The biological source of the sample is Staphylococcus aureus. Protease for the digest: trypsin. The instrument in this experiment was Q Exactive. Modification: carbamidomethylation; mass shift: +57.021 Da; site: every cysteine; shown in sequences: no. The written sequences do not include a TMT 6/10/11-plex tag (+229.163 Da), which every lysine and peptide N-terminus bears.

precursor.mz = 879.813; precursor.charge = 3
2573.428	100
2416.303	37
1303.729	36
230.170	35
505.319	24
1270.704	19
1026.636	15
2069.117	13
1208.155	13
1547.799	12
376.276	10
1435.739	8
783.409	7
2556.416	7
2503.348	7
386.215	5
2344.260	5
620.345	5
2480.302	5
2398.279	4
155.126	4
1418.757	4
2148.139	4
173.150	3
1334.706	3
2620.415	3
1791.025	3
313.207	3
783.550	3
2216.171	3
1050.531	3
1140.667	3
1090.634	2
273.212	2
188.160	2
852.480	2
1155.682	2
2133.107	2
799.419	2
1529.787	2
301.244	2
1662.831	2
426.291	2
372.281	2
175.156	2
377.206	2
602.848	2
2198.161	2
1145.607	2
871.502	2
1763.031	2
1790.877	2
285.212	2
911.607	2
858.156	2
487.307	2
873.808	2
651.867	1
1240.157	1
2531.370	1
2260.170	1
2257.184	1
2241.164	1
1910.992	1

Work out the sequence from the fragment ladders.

Precursor m/z 879.813, charge 3+, neutral mass 2636.417 Da.

The y ions, taken from the C-terminus, build up from water plus a proton (19.018):
y1 376.276: +357.258 = K(+229.16)
y2 505.319: +129.043 = E
y3 620.345: +115.026 = D
y4 783.409: +163.064 = Y
y5 1140.667: +357.258 = K(+229.16)
y6 1303.729: +163.062 = Y
y7 1418.757: +115.028 = D
y8 1547.799: +129.042 = E
y9 1662.831: +115.032 = D
y10 1790.877: +128.046 = Q
y11 2148.139: +357.262 = K(+229.16)
MH+ - last y ion: 489.29 = a mass that would fit L/I + M(+15.99), or P + Y, after taking off the terminal +229.16

With a proton (1.007) as the starting point, the b ladder from the N-terminus reads:
b1 377.206: +376.199 = M(+15.99) with the terminal +229.16
b(n) 1090.634: +713.428 = a gap, not read here
b(n) 1334.706: +244.072 = a mass that would fit D + E, or M(+15.99) + P
b(n) 2133.107: +798.401 = a gap, not read here
From: last b ion; to: whole peptide (MH+ - H2O); difference: 486.31 = a mass that would fit E + K(+229.16)

b 377.206 plus y 2148.139 differs from the neutral mass plus two protons by 113.09 = L/I

The matching peptide is M[Oxidation]LKQDEDYKYDEK; 2636.418 Da is its calculated mass. The ladders do not distinguish L from I.

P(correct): 99%
Marked peaks: 230.170 intact tag; 376.276 y1; 377.206 b1; 426.291 b2-CH4SO; 487.307 y2-H2O; 505.319 y2; 620.345 y3; 783.409 y4; 783.550 b3-CH4SO; 799.419 internal DYKY; 873.808 precursor-H2O+++; 911.607 b4-CH4SO; 1026.636 b5-CH4SO; 1090.634 b5; 1140.667 y5; 1155.682 b6-CH4SO; 1270.704 b7-CH4SO; 1303.729 y6; 1334.706 b7; 1418.757 y7; 1529.787 y8-H2O; 1547.799 y8; 1662.831 y9; 1790.877 y10; 1791.025 b9-CH4SO; 2069.117 b11-CH4SO; 2133.107 b11; 2148.139 y11; 2198.161 b12-CH4SO